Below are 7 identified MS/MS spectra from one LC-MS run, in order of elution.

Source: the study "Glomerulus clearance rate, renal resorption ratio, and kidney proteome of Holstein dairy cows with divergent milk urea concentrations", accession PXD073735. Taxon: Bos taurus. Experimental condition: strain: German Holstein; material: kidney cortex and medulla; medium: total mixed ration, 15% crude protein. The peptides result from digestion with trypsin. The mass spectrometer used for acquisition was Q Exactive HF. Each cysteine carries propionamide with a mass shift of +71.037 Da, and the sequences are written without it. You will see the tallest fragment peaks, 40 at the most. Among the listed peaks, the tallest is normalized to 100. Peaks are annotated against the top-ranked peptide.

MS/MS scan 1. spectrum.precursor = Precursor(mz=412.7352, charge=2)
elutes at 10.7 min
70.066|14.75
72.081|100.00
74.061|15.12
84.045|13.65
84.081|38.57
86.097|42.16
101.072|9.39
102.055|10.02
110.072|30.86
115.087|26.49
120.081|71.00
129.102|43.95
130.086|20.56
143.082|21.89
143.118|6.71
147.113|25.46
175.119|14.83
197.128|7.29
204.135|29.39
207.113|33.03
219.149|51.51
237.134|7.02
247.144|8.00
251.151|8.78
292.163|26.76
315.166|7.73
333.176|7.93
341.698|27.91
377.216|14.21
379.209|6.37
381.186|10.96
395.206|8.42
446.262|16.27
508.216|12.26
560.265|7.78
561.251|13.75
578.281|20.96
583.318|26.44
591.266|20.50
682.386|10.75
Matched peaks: 147.113 -> y1, 204.135 -> y2, 333.176 -> y3, 446.262 -> y4, 583.318 -> y5, 292.163 -> y5^2, 682.386 -> y6, 341.698 -> y6^2, 377.216 -> y7^2, 143.082 -> b2, 379.209 -> b4, 129.102 -> y1-H2O, 130.086 -> y1-NH3, 315.166 -> y3-H2O, 115.087 -> a2, 237.134 -> VH internal, 251.151 -> HL internal, 72.081 -> imm V, 84.045 -> imm E-H2O, 84.081 -> imm K-NH3, 86.097 -> imm L/I, 102.055 -> imm E, 110.072 -> imm H
First choice: AAVHLEGK
How sure: 99%
Competing matches: none
Chemical formula: C36H61N11O11; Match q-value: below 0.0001; Protein match: Vinculin (VCL, A0ABI0NNT6); Location: 489-496

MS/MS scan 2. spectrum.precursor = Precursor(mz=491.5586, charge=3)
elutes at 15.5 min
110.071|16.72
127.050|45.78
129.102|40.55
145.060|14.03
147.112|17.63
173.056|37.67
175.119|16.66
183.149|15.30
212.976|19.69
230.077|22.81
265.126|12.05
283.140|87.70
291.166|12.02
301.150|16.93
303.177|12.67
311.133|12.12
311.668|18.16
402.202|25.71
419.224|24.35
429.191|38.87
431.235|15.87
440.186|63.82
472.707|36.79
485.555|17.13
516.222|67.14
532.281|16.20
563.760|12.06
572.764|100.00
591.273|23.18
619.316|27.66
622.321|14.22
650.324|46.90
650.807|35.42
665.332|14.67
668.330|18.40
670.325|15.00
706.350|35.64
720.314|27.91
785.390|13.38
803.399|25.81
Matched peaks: 147.112 -> y1, 291.166 -> y3, 419.224 -> y4, 591.273 -> y6, 720.314 -> y7, 429.191 -> y8^2, 472.707 -> y9^2, 516.222 -> y10^2, 572.764 -> y11^2, 650.807 -> y13^2, 173.056 -> b2, 230.077 -> b3, 129.102 -> y1-H2O, 402.202 -> y4-NH3, 563.760 -> y11-H2O^2, 311.133 -> b4-H2O, 145.060 -> a2, 485.555 -> prec-H2O^3, 110.071 -> imm H
First choice: GDGVLSSHEGDQGSK
How sure: 99%
Competing matches: none
Chemical formula: C58H93N19O26; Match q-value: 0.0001

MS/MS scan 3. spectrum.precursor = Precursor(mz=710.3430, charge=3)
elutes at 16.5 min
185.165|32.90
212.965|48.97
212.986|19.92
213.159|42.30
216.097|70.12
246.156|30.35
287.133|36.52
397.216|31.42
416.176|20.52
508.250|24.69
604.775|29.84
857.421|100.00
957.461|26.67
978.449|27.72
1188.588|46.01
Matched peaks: 978.449 -> y9, 1188.588 -> y11, 857.421 -> y16^2, 957.461 -> y18^2, 216.097 -> b2, 287.133 -> b3, 416.176 -> b4, 397.216 -> PGNK internal
First choice: SQAEPGNKEPLADTSSNQQK
How sure: 90%
Competing matches: none
Chemical formula: C86H141N27O36; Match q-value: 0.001; Protein match: YLP motif-containing protein 1 (YLPM1, E1BGC5); Location: 855-874

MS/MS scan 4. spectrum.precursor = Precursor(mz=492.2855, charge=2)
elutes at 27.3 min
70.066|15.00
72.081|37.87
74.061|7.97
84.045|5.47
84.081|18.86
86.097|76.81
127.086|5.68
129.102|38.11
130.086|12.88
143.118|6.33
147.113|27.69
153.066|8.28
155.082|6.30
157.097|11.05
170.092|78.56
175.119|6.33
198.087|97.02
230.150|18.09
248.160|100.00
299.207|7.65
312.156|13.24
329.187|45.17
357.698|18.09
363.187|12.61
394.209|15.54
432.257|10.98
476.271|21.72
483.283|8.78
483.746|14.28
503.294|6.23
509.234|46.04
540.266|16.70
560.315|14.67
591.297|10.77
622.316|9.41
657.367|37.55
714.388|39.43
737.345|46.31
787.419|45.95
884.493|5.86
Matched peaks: 175.119 -> y1, 432.257 -> y4, 503.294 -> y5, 560.315 -> y6, 657.367 -> y7, 329.187 -> y7^2, 714.388 -> y8, 357.698 -> y8^2, 884.493 -> y10, 157.097 -> b2, 129.102 -> a2, 483.283 -> prec-H2O^2, 70.066 -> imm P, 72.081 -> imm V, 74.061 -> imm T, 86.097 -> imm L/I
First choice: VGLGPGAGTVR
How sure: 99%
Competing matches: none
Chemical formula: C42H74N14O13; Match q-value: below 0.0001; Protein match: Protein amnionless (AMN, F1MQD9); Location: 152-162

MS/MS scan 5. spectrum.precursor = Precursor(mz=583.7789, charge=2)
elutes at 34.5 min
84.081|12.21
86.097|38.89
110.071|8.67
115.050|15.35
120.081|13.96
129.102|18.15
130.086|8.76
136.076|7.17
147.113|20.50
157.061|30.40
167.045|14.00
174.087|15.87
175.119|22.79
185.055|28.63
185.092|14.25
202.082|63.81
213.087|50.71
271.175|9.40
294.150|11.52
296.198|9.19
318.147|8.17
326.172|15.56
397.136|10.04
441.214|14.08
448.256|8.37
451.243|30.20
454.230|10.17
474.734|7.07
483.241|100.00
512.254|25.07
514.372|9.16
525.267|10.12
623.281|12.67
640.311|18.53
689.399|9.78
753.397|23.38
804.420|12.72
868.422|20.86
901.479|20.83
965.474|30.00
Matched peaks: 147.113 -> y1, 294.150 -> y2, 441.214 -> y3, 512.254 -> y4, 640.311 -> y5, 753.397 -> y6, 868.422 -> y7, 965.474 -> y8, 483.241 -> y8^2, 202.082 -> b2, 129.102 -> y1-H2O, 130.086 -> y1-NH3, 448.256 -> y4-CH4SO, 623.281 -> y5-NH3, 689.399 -> y6-CH4SO, 804.420 -> y7-CH4SO, 901.479 -> y8-CH4SO, 451.243 -> y8-CH4SO^2, 185.055 -> b2-NH3, 397.136 -> b4-NH3, 174.087 -> a2, 185.092 -> PD-CO internal, 213.087 -> PD internal, 326.172 -> PDI internal, 454.230 -> PDIQ internal, 525.267 -> PDIQA internal, 84.081 -> imm K-NH3, 86.097 -> imm L/I, 120.081 -> imm F
First choice: SNPDIQAFM[+15.9949]K
How sure: 99%
Competing matches: none
Chemical formula: C50H79N13O17S; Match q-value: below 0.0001; Protein match: Beta-hexosaminidase subunit alpha (HEXA, Q0V8R6); Location: 331-340

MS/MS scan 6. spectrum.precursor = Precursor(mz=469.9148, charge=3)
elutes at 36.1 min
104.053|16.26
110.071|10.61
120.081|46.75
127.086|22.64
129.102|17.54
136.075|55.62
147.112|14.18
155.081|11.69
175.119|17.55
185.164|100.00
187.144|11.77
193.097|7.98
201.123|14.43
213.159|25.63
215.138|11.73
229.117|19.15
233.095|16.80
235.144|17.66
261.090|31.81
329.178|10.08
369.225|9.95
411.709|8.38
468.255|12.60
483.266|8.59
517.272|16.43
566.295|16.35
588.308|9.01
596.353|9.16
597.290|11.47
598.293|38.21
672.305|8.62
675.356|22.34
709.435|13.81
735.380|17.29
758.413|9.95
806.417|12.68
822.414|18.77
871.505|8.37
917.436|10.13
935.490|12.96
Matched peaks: 147.112 -> y1, 735.380 -> y6, 822.414 -> y7, 411.709 -> y7^2, 935.490 -> y8, 468.255 -> y8^2, 598.293 -> y10^2, 213.159 -> b2, 129.102 -> y1-H2O, 758.413 -> y7-CH4SO, 566.295 -> y10-CH4SO^2, 185.164 -> a2, 104.053 -> imm M
First choice: LVMELSGEM[+15.9949]VRK
How sure: 90%
Competing matches: none
Chemical formula: C59H106N16O19S2; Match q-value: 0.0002; Protein match: NADH dehydrogenase [ubiquinone] iron-sulfur protein 2, mitochondrial (NDUFS2, P17694); Location: 97-108

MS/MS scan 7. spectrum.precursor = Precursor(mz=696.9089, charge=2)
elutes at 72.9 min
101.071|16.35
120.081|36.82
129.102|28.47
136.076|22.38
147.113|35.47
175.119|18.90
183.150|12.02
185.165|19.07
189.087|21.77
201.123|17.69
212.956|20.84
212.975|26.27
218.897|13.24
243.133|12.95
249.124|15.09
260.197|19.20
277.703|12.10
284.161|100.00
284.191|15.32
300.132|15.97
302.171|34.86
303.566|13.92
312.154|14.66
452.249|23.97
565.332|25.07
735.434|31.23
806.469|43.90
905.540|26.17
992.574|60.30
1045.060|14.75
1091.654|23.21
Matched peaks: 147.113 -> y1, 452.249 -> y4, 565.332 -> y5, 735.434 -> y7, 806.469 -> y8, 905.540 -> y9, 992.574 -> y10, 1091.654 -> y11, 189.087 -> b2, 302.171 -> b3, 129.102 -> y1-H2O, 284.161 -> b3-H2O, 136.076 -> imm Y
First choice: STLVSVAVALAAYK
How sure: 99%
Competing matches: none
Chemical formula: C64H109N15O19; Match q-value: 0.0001; Protein match: Xanthine dehydrogenase/oxidase (XDH, P80457); Location: 805-818